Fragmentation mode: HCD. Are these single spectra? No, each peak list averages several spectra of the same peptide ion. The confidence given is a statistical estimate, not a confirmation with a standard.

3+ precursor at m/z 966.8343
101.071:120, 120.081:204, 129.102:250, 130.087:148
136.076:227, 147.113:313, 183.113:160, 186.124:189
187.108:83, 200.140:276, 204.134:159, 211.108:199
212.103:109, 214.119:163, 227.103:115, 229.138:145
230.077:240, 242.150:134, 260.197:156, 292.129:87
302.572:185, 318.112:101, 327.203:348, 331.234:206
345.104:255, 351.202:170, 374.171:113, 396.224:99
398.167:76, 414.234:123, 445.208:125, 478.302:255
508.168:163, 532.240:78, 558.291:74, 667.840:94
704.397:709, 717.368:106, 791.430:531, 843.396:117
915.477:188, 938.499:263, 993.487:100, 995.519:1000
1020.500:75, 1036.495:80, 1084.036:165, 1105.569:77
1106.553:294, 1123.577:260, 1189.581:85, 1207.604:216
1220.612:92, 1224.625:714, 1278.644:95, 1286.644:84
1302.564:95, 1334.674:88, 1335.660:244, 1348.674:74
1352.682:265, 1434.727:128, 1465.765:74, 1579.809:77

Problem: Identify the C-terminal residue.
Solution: Lysine (K).

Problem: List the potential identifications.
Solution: INVSYDDKTGLLNIQTQGFSPEFALK (near certain, 99%)

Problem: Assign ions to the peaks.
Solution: {"995.519": "y9+", "1224.625": "y11+", "704.397": "y6+", "791.430": "y7+", "327.203": "b3+", "147.113": "y1+", "1106.553": "y10-NH3+", "200.140": "a2+", "1352.682": "y12+", "938.499": "y8+", "1123.577": "y10+", "478.302": "y4+", "129.102": "y1-H2O+", "1335.660": "y12-NH3+", "136.076": "immonium Y", "1207.604": "y11-NH3+", "331.234": "y3+", "120.081": "immonium F", "211.108": "b2-NH3+", "186.124": "int(NV-CO)", "214.119": "int(NV)", "260.197": "y2+", "130.087": "y1-NH3+", "242.150": "int(IQ)", "445.208": "int(PEFA)", "414.234": "b4+", "101.071": "immonium Q", "227.103": "int(PE)", "374.171": "int(PEF)", "717.368": "b13++", "667.840": "y12-H2O++", "1334.674": "y12-H2O+", "292.129": "int(GFS)", "1189.581": "b11-NH3+", "1286.644": "y23++", "187.108": "int(VS)", "1036.495": "b9+", "1105.569": "y10-H2O+", "1579.809": "y14+", "1465.765": "y13+", "558.291": "int(PEFAL)"}

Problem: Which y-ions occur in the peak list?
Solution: y1, y2, y3, y4, y6, y7, y8, y9, y10, y11, y12, y13, y14 and y23.